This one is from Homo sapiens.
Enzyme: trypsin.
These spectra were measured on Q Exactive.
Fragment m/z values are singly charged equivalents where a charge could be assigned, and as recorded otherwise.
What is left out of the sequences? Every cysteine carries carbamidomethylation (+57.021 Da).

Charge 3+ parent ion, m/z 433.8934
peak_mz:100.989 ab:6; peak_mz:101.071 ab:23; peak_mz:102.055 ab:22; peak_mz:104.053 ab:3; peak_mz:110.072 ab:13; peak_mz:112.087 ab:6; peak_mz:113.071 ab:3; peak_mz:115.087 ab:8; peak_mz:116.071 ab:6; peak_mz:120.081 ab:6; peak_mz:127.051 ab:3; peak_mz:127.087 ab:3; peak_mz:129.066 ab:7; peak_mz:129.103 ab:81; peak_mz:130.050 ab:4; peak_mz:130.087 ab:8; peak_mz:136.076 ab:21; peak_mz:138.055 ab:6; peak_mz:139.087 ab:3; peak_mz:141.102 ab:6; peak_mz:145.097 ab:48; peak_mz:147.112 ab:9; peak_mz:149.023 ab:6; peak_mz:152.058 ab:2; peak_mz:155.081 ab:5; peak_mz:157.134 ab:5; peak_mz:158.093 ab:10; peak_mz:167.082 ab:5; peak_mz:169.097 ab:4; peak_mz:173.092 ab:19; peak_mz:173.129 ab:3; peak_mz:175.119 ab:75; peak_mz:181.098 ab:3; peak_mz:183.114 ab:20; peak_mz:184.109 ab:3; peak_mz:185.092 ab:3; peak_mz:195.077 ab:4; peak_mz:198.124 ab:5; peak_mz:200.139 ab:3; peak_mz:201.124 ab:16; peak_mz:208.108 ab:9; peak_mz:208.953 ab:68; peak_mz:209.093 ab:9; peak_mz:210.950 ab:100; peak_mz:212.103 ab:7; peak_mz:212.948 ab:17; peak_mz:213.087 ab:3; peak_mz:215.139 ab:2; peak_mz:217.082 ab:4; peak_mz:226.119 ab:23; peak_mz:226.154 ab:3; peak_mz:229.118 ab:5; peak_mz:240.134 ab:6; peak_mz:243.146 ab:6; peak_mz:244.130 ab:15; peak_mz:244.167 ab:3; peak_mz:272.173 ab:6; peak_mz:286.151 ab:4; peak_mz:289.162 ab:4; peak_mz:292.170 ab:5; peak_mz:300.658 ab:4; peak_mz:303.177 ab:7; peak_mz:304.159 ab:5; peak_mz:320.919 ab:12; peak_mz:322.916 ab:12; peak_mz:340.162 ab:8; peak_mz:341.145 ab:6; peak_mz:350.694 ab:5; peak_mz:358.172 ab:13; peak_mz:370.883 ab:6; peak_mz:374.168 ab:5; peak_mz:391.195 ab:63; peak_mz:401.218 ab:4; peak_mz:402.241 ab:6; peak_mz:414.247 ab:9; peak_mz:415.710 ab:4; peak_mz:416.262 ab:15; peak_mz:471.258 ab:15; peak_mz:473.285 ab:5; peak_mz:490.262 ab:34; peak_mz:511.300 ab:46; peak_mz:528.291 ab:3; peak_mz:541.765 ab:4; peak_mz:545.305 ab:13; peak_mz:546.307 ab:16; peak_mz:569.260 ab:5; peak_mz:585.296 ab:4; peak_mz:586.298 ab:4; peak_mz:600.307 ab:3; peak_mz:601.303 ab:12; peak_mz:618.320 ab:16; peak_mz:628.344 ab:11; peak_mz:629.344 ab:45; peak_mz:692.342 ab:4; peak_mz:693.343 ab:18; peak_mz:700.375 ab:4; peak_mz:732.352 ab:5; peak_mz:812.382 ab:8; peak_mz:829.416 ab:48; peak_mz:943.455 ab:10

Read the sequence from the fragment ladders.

Precursor m/z 433.8934 at 3+ works out to 1298.658 Da neutral mass.

From the C-terminus, the y series, with water plus one proton (19.018) as its origin:
y1 175.119: +156.101 = R
y2 304.159: +129.040 = E
y3 391.195: +87.036 = S
y4 490.262: +99.067 = V
y5 618.320: +128.058 = Q
y6 732.352: +114.032 = N
y7 829.416: +97.064 = P
y8 943.455: +114.039 = N
End of the y ladder to MH+: 356.21 = a gap, not read here

The b series is read from the N-terminus and starts from a proton (1.007):
b2 229.118: +228.111 = possibly D + L/I, or E + V, or M + P (order not shown)
b4 471.258: +242.140 = possibly E + L/I, or K + N (order not shown)

Across the two ladders, b 229.118 to the complement of y 943.455: 128.10 = K

From these steps alone: [228.111]KNPNQVSER.

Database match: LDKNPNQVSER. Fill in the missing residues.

LD weighs 228.111, for the gap of 228.111.
The whole peptide comes to 1298.658 Da, against 1298.658 measured.

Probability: 99%
What each peak is:
y1: 175.119
y2: 304.159
y3: 391.195
y4: 490.262
y5: 618.320
y6: 732.352
y7: 829.416
y8: 943.455
b2: 229.118
b4: 471.258
y1-NH3: 158.093
y2-H2O: 286.151
y3-NH3: 374.168
y5-H2O: 600.307
y5-NH3: 601.303
y5-H2O++: 300.658
y6-NH3++: 358.172
y7-NH3: 812.382
a2: 201.124
PNQ internal: 340.162
imm(Q): 101.071
imm(E): 102.055
imm(R-NH3): 112.087